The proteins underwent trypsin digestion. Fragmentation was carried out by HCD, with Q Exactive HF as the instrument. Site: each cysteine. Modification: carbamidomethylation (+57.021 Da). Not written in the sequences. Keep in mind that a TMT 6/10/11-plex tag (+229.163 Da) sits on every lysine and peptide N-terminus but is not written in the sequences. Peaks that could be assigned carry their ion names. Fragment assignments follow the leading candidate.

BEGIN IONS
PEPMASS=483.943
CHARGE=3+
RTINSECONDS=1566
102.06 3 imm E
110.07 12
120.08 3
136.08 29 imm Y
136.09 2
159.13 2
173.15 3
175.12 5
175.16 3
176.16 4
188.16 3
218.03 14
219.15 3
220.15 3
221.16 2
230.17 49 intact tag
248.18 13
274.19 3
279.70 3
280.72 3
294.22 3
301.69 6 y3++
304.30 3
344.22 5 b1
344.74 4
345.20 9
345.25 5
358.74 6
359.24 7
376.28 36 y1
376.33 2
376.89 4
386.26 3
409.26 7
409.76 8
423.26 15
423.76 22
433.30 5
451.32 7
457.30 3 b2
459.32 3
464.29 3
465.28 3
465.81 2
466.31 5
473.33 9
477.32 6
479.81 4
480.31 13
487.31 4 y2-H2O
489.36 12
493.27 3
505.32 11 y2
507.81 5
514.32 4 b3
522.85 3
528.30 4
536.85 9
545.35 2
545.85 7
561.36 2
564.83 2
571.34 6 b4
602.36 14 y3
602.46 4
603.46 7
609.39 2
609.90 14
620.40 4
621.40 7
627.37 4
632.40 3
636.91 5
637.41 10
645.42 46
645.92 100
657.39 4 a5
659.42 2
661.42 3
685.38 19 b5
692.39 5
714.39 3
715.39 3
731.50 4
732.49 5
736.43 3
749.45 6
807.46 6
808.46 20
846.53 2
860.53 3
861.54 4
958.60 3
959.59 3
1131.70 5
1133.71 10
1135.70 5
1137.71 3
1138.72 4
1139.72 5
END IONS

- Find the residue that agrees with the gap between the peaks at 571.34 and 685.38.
  The gap equals 114.04 and corresponds to asparagine (N), which has a residue mass of 114.04.

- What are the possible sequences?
  NLGGNYPEK
Confidence: confident, 99%
Alternative assignments: none close